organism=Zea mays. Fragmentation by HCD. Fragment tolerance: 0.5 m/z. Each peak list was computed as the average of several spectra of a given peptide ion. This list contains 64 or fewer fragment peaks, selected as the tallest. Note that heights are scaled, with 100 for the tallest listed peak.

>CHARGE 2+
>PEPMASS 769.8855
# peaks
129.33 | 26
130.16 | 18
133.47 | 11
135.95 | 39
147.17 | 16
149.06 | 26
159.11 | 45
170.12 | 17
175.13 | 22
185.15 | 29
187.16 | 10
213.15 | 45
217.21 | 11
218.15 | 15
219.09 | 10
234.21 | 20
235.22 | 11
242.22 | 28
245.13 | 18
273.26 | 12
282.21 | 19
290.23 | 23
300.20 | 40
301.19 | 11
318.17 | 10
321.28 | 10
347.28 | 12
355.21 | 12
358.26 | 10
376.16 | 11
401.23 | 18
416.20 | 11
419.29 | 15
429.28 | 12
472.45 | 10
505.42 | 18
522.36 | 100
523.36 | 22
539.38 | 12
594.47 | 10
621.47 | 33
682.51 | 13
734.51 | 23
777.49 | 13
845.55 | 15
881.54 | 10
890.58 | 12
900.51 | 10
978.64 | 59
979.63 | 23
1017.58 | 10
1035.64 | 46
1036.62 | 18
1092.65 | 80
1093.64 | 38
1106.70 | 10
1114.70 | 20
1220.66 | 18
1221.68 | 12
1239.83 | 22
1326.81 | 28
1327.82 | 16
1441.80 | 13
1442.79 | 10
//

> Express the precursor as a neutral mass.
A neutral mass of 1537.756 Da follows from (m/z − 1.00728) × 2.

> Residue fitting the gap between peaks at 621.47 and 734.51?
The gap comes to 113.04. The residue that fits is leucine or isoleucine (L/I), residue mass 113.08.

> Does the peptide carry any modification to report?
The answer is no.

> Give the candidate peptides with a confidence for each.
PDSFGGPFLVPSYR (almost certain, 99%)

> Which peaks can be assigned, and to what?
522.36 [y_4]; 1092.65 [y_10]; 978.64 [y_8]; 1035.64 [y_9]; 213.15 [b_2]; 300.20 [b_3]; 1093.64 [y_10 iso1]; 621.47 [y_5]; 185.15 [a_2]; 1326.81 [y_12]; 979.63 [y_8 iso1]; 734.51 [y_6]; 1239.83 [y_11]; 175.13 [y_1]; 523.36 [y_4 iso1]; 1114.70 [b_11]; 282.21 [b_3-H2O]; 1036.62 [y_9 iso1]; 505.42 [y_4-NH3]; 1327.82 [y_12 iso1]; 419.29 [a_4]; 1441.80 [y_13]; 429.28 [b_4-H2O]; 1017.58 [b_10]; 900.51 [b_9-H2O]; 321.28 [y_2-NH3]; 1442.79 [y_13 iso1]; 881.54 [y_7]